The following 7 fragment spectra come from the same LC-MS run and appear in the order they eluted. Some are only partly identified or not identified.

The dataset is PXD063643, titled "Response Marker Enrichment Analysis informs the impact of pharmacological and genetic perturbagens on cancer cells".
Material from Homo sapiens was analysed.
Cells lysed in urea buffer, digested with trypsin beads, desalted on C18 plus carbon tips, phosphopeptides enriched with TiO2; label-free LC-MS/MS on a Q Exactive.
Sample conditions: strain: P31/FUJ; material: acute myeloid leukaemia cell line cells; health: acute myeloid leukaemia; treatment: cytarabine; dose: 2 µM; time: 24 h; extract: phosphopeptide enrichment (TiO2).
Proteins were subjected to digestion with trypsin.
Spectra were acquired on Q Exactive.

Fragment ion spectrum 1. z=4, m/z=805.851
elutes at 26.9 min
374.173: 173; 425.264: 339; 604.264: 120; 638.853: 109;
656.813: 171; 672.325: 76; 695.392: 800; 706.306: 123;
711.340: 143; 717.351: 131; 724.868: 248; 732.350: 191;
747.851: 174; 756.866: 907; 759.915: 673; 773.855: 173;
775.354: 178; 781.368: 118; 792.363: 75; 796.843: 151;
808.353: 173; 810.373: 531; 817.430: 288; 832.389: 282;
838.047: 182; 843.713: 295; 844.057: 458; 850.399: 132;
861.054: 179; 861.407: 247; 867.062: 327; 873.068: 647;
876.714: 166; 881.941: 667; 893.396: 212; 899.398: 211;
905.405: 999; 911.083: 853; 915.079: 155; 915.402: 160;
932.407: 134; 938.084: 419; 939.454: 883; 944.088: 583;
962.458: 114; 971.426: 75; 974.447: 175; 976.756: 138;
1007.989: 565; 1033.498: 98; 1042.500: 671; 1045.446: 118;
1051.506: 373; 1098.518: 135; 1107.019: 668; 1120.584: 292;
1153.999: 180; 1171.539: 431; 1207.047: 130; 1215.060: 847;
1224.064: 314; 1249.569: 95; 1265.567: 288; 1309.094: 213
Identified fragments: [(939.454, "y15++"), (1215.060, "y20-H3PO4++"), (695.392, "y11++"), (759.915, "y12++"), (1042.500, "y17-H3PO4++"), (1107.019, "y18-H3PO4++"), (881.941, "y14++"), (1007.989, "y16++"), (1171.539, "y19-H3PO4++"), (425.264, "y3"), (1120.584, "y9"), (817.430, "y13++"), (1265.567, "y21-H3PO4++"), (1309.094, "y22-H3PO4++"), (374.173, "b3-H2O"), (876.714, "y21+++"), (976.756, "y24+++"), (781.368, "prec-H3PO4++++"), (638.853, "y10++"), (672.325, "y16+++")]
Putative peptide: EYVNSTSEES[Phospho]HDEDEIRPVQQQDLHR 0.90 / EYVNSTS[Phospho]EESHDEDEIRPVQQQDLHR 0.05
PTMs: phosphorylation on S10

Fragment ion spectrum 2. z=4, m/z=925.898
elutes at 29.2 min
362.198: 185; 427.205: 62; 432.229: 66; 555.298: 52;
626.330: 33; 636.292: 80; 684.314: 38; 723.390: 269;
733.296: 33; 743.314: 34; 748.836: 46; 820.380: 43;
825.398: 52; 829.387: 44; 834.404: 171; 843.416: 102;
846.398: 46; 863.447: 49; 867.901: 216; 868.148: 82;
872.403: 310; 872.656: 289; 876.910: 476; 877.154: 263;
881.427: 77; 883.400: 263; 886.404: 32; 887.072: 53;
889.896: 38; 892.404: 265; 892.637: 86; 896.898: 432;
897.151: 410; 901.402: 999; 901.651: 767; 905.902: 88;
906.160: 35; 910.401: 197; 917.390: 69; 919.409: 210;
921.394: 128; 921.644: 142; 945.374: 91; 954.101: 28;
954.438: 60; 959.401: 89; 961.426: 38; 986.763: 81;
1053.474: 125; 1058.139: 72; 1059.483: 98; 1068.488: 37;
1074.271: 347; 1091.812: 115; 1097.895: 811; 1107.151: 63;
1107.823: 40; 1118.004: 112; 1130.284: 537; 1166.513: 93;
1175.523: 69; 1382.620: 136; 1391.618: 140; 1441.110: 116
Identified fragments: [(901.402, "prec-H3PO4++++"), (901.651, "prec-H3PO4++++ iso1"), (723.390, "y6"), (892.404, "b17++"), (883.400, "b17-H2O++"), (919.409, "y26+++"), (910.401, "y17-H3PO4++"), (362.198, "y6++"), (921.644, "prec-NH3++++"), (921.394, "prec-H2O++++"), (1053.474, "y21-H3PO4++"), (843.416, "b17-H3PO4++"), (1166.513, "b23-H2O++"), (945.374, "b8"), (959.401, "y17++"), (986.763, "y28+++"), (636.292, "b11++"), (1175.523, "b23++"), (432.229, "b4-H3PO4"), (427.205, "y3"), (555.298, "y4"), (863.447, "y8-H3PO4"), (748.836, "y14-H3PO4++"), (820.380, "b15++"), (684.314, "y13-H3PO4++"), (961.426, "y8"), (743.314, "b6"), (733.296, "y13++")]
Putative peptide: KS[Phospho]SFNVSDVARPEAAGSPPEEGGC[Carbamidomethyl]TEGT[Phospho]PAKDHR 0.40 / KSS[Phospho]FNVSDVARPEAAGSPPEEGGC[Carbamidomethyl]TEGT[Phospho]PAKDHR 0.40 / KSSFNVS[Phospho]DVARPEAAGSPPEEGGC[Carbamidomethyl]TEGT[Phospho]PAKDHR 0.05

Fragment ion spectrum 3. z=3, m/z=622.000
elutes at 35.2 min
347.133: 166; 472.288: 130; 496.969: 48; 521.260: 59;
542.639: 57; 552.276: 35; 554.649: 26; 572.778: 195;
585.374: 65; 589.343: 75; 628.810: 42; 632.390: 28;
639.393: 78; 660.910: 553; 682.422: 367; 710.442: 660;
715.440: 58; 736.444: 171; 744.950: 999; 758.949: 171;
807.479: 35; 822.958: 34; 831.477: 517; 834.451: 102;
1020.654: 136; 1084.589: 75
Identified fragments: [(744.950, "y14-H3PO4++"), (710.442, "y13++"), (660.910, "y12++"), (682.422, "y6"), (347.133, "b3-H3PO4"), (1020.654, "y9"), (472.288, "y4"), (589.343, "prec-H3PO4+++"), (1084.589, "b10-H3PO4"), (585.374, "y5"), (632.390, "y11++")]
Putative peptide: NYS[Phospho]VGSRPLKPLSPLR 0.99
PTMs: phosphorylation on S3

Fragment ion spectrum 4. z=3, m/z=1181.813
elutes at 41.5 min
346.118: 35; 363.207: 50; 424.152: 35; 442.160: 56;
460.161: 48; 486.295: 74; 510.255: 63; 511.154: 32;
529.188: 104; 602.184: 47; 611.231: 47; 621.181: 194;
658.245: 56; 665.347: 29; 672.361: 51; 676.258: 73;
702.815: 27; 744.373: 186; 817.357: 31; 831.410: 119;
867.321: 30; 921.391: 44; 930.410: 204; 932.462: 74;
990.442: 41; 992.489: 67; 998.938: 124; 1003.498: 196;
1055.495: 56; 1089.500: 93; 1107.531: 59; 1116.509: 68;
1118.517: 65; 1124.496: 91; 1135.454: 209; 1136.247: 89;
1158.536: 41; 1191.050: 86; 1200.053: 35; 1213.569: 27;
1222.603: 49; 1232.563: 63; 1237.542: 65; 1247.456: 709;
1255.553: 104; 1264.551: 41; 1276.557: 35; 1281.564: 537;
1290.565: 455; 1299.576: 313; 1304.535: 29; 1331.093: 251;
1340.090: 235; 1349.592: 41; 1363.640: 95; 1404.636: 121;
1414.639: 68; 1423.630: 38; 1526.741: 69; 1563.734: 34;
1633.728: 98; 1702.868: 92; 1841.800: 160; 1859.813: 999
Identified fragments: [(1859.813, "y17"), (1290.565, "y24-H3PO4++"), (1340.090, "y25-H3PO4++"), (930.410, "y17++"), (1003.498, "y9"), (744.373, "y6"), (1841.800, "y17-H2O"), (998.938, "y18++"), (831.410, "y7"), (1633.728, "y15"), (932.462, "y8"), (1118.517, "y10"), (1232.563, "y11"), (1055.495, "y19++"), (442.160, "b4-H2O"), (460.161, "b4"), (602.184, "b5-H2O"), (921.391, "y17-H2O++"), (990.442, "y18-NH3++"), (346.118, "b3"), (817.357, "y15++")]
Putative peptide: [Acetyl]-SSENC[Carbamidomethyl]FVAENS[Phospho]SLHPESGQENDATSPHFSTR 0.40 / [Acetyl]-SSENC[Carbamidomethyl]FVAENSS[Phospho]LHPESGQENDATSPHFSTR 0.35 / [Acetyl]-S[Phospho]SENC[Carbamidomethyl]FVAENSSLHPESGQENDATSPHFSTR 0.15

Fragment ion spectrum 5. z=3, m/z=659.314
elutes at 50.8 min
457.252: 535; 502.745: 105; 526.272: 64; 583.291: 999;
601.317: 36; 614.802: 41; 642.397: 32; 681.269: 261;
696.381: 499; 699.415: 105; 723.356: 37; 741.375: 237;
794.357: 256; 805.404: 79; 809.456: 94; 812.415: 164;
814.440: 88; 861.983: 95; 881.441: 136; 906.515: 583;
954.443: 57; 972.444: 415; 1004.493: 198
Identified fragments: [(583.291, "y7-H3PO4"), (906.515, "y10-H3PO4"), (457.252, "y5"), (696.381, "y8-H3PO4"), (972.444, "b10"), (681.269, "y7"), (794.357, "y8"), (741.375, "b8"), (1004.493, "y10"), (812.415, "b9"), (502.745, "y10++"), (809.456, "y9-H3PO4"), (526.272, "y6-H3PO4"), (954.443, "b10-H2O")]
Putative peptide: LALAGEGEAC[Carbamidomethyl]PLLGS[Phospho]PGAGR 0.90
PTMs: carbamidomethylation on C10 and phosphorylation on S15

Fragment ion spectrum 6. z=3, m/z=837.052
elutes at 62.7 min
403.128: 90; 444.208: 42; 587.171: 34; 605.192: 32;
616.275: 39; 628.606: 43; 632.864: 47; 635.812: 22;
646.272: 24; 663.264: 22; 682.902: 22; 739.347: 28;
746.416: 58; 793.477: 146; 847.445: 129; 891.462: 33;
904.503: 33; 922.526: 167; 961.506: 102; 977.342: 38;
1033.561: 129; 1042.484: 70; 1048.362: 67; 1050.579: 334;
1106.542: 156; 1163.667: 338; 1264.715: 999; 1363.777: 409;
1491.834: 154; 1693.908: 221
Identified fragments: [(1264.715, "y10"), (1363.777, "y11"), (1163.667, "y9"), (1050.579, "y8"), (1693.908, "y15"), (922.526, "y7"), (1491.834, "y13"), (793.477, "y6"), (847.445, "y15++"), (1033.561, "y8-NH3"), (961.506, "y17++"), (403.128, "b4-H3PO4"), (746.416, "y13++"), (632.864, "y10++"), (977.342, "b10-H3PO4"), (904.503, "y7-H2O"), (605.192, "b6-H3PO4")]
Putative peptide: SMDS[Phospho]SDLSDGAVTLQEYLELKK 0.60 / SMDSS[Phospho]DLSDGAVTLQEYLELKK 0.25 / S[Phospho]MDSSDLSDGAVTLQEYLELKK 0.10

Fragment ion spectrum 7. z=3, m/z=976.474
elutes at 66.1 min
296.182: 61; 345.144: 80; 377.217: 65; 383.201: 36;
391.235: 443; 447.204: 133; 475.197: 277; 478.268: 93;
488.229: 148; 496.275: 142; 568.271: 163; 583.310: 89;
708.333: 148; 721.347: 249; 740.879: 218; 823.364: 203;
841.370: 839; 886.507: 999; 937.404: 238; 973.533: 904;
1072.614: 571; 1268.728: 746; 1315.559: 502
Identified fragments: [(886.507, "y8"), (973.533, "y9"), (1268.728, "y12"), (1072.614, "y10"), (391.235, "y3"), (475.197, "internal-PS[Phospho]PI"), (721.347, "b8-H3PO4"), (568.271, "internal-PGADNL"), (496.275, "internal-PPTSI"), (478.268, "y9-H2O++"), (345.144, "b4"), (296.182, "y5++")]
Putative peptide: DSAAPS[Phospho]PIPGADNLSADPVVSPPTSIPFK 0.75 / DSAAPSPIPGADNLS[Phospho]ADPVVSPPTSIPFK 0.15